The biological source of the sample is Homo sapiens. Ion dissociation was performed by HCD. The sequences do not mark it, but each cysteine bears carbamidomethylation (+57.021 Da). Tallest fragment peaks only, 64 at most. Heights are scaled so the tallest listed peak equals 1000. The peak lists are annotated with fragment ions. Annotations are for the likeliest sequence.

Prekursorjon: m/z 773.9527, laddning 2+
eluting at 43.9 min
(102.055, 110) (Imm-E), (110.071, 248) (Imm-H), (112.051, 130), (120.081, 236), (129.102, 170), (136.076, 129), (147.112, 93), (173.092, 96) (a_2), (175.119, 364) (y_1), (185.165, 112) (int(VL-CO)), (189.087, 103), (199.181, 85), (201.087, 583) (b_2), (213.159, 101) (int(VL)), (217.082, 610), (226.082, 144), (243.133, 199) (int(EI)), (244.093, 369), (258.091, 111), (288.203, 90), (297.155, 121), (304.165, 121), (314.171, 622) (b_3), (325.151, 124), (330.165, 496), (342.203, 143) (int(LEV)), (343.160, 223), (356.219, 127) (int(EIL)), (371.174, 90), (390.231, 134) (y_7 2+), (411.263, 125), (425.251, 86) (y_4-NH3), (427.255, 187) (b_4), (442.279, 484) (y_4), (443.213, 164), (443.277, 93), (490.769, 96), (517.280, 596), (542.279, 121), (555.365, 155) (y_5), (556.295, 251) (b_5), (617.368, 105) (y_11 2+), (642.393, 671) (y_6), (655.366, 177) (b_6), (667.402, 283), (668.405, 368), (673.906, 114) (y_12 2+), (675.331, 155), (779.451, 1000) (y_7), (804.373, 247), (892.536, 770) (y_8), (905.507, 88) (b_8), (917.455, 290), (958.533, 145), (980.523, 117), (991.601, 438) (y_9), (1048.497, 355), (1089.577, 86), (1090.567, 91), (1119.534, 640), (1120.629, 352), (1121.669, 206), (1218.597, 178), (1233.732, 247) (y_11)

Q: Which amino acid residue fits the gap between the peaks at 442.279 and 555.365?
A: Measured gap 113.086 versus residue mass 113.084: a match to leucine or isoleucine (L/I).

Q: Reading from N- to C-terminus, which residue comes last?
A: Arginine (R)

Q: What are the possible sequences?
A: AEILEVLHSLPAVR (0.99)

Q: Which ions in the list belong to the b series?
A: b2, b3, b4, b5, b6 and b8.

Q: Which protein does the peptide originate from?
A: 26S proteasome non-ATPase regulatory subunit 6 (PSMD6, Q15008), residues 244 to 257.

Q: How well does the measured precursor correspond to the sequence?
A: The mass error is +1.9 ppm, as the calculated m/z is 773.9512.